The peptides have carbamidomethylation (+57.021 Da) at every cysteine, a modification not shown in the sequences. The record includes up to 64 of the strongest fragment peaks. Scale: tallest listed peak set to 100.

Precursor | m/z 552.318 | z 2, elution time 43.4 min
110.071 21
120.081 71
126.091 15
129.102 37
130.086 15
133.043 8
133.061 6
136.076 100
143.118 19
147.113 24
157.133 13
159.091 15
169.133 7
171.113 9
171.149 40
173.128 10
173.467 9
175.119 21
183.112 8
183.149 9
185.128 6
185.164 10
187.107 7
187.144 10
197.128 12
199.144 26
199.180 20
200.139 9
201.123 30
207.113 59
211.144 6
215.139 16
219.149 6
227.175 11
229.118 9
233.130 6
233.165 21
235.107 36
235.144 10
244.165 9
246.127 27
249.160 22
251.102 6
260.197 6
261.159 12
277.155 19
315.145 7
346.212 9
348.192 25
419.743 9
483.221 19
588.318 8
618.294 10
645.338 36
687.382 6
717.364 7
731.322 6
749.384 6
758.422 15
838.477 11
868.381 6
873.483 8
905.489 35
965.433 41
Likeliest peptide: VVFLGPCIAK
How sure: toss-up, 50%
Other possibilities: VVFIGPCIAK, toss-up, 50%
The sequence fits with Ile and with Leu.
Ions assigned (top candidate): 147.113 = y1, 588.318 = y5, 645.338 = y6, 758.422 = y7, 905.489 = y8, 199.144 = b2, 346.212 = b3, 129.102 = y1-18, 130.086 = y1-17, 200.139 = y2-18, 201.123 = y2-17, 171.149 = a2, 120.081 = imm. F, 133.043 = imm. C(cam)

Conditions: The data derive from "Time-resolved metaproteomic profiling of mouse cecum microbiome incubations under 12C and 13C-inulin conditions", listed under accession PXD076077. Digestion protease: trypsin. Instrument: Orbitrap Fusion, HCD.